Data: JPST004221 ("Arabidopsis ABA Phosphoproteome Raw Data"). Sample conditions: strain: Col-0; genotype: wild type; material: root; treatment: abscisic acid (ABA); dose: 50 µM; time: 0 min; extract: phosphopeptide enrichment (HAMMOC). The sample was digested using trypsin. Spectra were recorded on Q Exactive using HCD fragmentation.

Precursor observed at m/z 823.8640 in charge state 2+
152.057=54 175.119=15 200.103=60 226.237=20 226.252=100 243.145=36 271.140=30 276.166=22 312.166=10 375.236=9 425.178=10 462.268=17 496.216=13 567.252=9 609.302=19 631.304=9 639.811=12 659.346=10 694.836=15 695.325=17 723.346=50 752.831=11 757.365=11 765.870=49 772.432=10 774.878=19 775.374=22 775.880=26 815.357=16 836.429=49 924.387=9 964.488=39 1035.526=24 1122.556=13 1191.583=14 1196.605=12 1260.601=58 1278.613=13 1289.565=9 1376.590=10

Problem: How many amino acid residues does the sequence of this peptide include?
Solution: The peptide is 16 residues long.

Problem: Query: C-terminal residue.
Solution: Arginine (R).

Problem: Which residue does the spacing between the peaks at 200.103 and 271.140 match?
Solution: Gap of 71.037 observed, consistent with residue mass 71.037 for alanine (A).

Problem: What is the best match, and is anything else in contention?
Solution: {"AAGASS(ph)SAQLNM(ox)SVTR": "98%"}

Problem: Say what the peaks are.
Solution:
- y1, 175.119
- b3, 200.103
- a4, 243.145
- b4, 271.140
- y2, 276.166
- y3, 375.236
- y4, 462.268
- y5, 609.302
- y12-H3PO4++, 639.811
- y6-CH4SO, 659.346
- y6, 723.346
- y14++, 752.831
- y7-CH4SO, 772.432
- prec-H3PO4++, 774.878
- prec-H3PO4++ isotope, 775.374
- prec-H3PO4++ 2nd isotope, 775.880
- prec-NH3++, 815.357
- y7, 836.429
- b10, 924.387
- y8, 964.488
- y9, 1035.526
- y10, 1122.556
- y11-H3PO4, 1191.583
- y12-H3PO4, 1278.613
- y11, 1289.565
- y12, 1376.590